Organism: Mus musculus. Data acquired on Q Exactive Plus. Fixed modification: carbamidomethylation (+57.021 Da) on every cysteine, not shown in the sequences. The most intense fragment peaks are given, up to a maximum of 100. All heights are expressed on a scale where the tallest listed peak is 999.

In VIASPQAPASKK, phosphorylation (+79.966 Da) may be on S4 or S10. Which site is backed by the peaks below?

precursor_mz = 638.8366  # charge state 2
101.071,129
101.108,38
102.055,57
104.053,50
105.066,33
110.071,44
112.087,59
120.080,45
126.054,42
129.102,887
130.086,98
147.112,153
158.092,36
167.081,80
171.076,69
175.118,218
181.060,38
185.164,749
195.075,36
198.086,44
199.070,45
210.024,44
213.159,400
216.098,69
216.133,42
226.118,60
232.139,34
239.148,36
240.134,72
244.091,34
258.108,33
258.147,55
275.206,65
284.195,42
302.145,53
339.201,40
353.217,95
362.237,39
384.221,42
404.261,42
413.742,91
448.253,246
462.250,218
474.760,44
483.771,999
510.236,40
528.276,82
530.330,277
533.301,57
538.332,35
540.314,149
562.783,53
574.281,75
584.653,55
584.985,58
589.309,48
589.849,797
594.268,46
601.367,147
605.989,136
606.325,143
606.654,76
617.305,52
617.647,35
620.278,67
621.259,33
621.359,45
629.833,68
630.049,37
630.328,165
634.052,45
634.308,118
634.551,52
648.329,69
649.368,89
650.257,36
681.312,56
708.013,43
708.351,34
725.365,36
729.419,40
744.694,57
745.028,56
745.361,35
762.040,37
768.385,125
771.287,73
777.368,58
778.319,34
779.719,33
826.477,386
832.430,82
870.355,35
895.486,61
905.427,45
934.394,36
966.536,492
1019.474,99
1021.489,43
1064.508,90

Answer: S4 (VIAS[Phospho]PQAPASKK). y5 at 530.330, y6 at 601.367 and y8 at 826.477 will fit S4 but will not fit S10.

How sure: 0.99
Ion assignments: 483.771 y10-H3PO4++ | 129.102 y1-H2O | 589.849 parent-H3PO4++ | 185.164 a2 | 966.536 y10-H3PO4 | 213.159 b2 | 826.477 y8 | 530.330 y5 | 448.253 y9-H3PO4++ | 630.328 parent-NH3++ | 147.112 y1 | 540.314 y11-H3PO4++ | 601.367 y6 | 101.071 Q immonium | 130.086 y1-NH3 | 353.217 b4-H3PO4 | 413.742 y8++ | 1064.508 y10 | 649.368 b7-H3PO4 | 240.134 internal APA | 629.833 parent-H2O++ | 275.206 y2 | 895.486 y9-H3PO4 | 226.118 internal PQ | 589.309 y11++ | 284.195 b3 | 216.133 internal SK | 384.221 internal PASK | 729.419 y7 | 362.237 y3 | 101.108 K immonium